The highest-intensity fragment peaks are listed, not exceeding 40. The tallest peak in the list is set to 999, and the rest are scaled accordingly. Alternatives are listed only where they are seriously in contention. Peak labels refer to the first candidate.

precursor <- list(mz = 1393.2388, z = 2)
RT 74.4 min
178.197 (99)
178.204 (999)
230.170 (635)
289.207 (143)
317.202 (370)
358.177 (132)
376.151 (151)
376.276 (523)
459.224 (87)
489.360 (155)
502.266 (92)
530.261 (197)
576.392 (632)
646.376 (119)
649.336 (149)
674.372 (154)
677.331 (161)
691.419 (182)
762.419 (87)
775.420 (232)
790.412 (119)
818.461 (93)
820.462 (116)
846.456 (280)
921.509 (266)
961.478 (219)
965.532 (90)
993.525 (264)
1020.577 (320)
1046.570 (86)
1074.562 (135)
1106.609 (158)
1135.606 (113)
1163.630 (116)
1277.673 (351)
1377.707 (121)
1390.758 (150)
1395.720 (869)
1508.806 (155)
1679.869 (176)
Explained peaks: 376.276 = y1 | 489.360 = y2 | 576.392 = y3 | 691.419 = y4 | 820.462 = y5 | 921.509 = y6 | 1020.577 = y7 | 1135.606 = y8 | 1395.720 = y10 | 1508.806 = y11 | 1679.869 = y13 | 317.202 = b1 | 674.372 = b4 | 775.420 = b5 | 846.456 = b6 | 993.525 = b7 | 1106.609 = b8 | 1163.630 = b9 | 1277.673 = b10 | 1390.758 = b11 | 1377.707 = y10-H2O | 289.207 = a1 | 646.376 = a4 | 818.461 = a6 | 965.532 = a7 | 358.177 = internal PPY | 376.151 = internal PYD | 459.224 = internal PPYT | 530.261 = internal PPYTA | 677.331 = internal PPYTAF | 230.170 = tag ion
Call: (+229.16)-SPPYTAFLGNLPYDVTEDSIK(+229.16) - near certain, 99%
Modified residues: a TMT 6/10/11-plex tag on the N-terminus and a TMT 6/10/11-plex tag on K21 | Formula: C123[13C]8H199N25[15N]2O39 | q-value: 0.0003 | Measured neutral mass: 2784.463 Da

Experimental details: The sample comes from Mus musculus. Experimental condition: run type: fraction series; material: liver; genotype: Hlcs floxed; time: 24 h fasted; tmt mix: eGFP-injected control and iCre-injected Hlcs liver knockout; fraction: 8. The sample was digested using trypsin. Recorded with HCD fragmentation (instrument: Orbitrap Fusion Lumos).